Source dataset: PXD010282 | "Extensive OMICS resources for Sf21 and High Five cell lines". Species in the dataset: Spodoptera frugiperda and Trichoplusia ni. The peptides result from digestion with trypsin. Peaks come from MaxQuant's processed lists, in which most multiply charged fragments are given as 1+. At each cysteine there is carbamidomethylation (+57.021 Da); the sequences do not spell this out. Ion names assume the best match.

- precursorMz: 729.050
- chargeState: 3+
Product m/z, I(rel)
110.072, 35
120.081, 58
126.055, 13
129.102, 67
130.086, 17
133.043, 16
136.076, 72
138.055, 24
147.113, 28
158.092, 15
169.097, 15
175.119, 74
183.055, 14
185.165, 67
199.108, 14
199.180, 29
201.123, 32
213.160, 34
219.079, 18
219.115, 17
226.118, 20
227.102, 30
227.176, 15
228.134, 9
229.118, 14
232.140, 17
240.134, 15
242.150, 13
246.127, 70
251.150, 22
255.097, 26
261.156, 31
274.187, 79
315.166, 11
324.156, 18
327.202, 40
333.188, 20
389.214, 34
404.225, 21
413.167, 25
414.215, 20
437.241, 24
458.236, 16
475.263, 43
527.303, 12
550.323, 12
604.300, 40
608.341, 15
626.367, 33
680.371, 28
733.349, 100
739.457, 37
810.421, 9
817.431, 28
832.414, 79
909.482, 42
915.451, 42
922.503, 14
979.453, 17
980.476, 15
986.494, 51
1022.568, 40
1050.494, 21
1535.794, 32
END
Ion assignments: 158.092 (y1-NH3) | 175.119 (y1) | 185.165 (a2) | 213.160 (b2) | 324.156 (internal PPE) | 327.202 (b3) | 333.188 (y3) | 404.225 (y4) | 437.241 (internal PPEI) | 475.263 (y5) | 550.323 (internal PPEIL) | 604.300 (y6) | 733.349 (y7) | 832.414 (y8) | 909.482 (b8) | 915.451 (y9-CH4SO) | 979.453 (y9) | 986.494 (y10-CH4SO) | 1022.568 (b9) | 1050.494 (y10)
Plausible peptides:
1. VLNMKPPEILAM(ox)VEEAAGTR | 95%
PTMs: oxidation on M12
Monoisotopic mass: 2184.1283 Da
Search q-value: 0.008
Taxon: Spodoptera frugiperda
Observed mass: 2184.128 Da